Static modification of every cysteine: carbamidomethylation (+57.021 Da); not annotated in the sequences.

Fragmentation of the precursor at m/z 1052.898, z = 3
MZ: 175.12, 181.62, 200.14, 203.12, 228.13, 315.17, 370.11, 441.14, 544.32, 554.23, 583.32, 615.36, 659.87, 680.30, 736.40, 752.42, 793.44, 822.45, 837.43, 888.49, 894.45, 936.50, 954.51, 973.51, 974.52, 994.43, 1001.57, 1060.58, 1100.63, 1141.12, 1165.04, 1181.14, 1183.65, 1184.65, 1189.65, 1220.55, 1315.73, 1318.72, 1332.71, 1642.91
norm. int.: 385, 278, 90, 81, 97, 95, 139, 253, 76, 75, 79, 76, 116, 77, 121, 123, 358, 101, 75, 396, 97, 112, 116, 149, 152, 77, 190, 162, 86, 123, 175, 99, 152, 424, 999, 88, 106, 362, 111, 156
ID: INSVSSGLAEADLETILQSQVLPSSLM[+15.9949]LPK 0.60
Measured neutral mass: 3155.672 Da
Annotated peaks: {"a2": 200.14, "b2": 228.13, "b3": 315.17, "y8": 888.49, "y9": 1001.57, "y10": 1100.63, "y12": 1315.73}

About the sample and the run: organism=Cricetulus griseus. Protease for the digest: trypsin. Spectra were acquired by HCD fragmentation; the instrument was Orbitrap Eclipse.